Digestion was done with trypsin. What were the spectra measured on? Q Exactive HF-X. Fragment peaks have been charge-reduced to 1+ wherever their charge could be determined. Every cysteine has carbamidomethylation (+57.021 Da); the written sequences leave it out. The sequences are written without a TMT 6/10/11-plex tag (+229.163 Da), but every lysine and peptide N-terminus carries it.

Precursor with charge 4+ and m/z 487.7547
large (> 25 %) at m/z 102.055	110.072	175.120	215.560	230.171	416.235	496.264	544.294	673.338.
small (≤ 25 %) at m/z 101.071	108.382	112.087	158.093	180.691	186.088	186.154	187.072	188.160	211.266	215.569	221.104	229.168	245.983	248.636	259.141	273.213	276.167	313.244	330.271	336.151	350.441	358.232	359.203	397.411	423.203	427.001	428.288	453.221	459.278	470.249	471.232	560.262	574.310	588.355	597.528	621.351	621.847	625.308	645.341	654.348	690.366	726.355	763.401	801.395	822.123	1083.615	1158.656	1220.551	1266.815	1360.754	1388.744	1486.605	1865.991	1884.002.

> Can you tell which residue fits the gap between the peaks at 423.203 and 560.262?
For a gap of 137.059, the match is histidine (H), with residue mass 137.059.

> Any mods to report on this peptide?
Yes - oxidation on M11.

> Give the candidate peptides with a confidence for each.
1) EGAGEQKTEHM[+15.9949]TR, 99%

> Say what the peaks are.
230.171	tag ion
544.294	b4
110.072	immonium H
175.120	y1
496.264	y4-CH4SO
673.338	b5
102.055	immonium E
416.235	b2
359.203	y3-CH4SO
1083.615	y7-CH4SO
101.071	immonium Q
726.355	y6-CH4SO
1388.744	b9
459.278	a3
1360.754	a9
1158.656	b7
625.308	y5-CH4SO
645.341	a5
276.167	y2
112.087	immonium R-NH3
560.262	y4
423.203	y3
186.088	int(GAG)
574.310	y7++
259.141	y2-NH3
801.395	b6
621.847	b8-NH3++
588.355	int(KTE)
621.351	b8-H2O++
763.401	b10++
158.093	y1-NH3
336.151	y5-H2O++

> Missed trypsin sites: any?
1, on the C-terminal side of K7.

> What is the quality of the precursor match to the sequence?
Against the calculated m/z of 487.7544, the error is +0.6 ppm.

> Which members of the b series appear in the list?
b2, b4, b5, b6, b7, b9 and b10.

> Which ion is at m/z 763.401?
The ion at m/z 763.401 is b10++, corresponding to the first 10 residues (EGAGEQKTEH), charge 2+.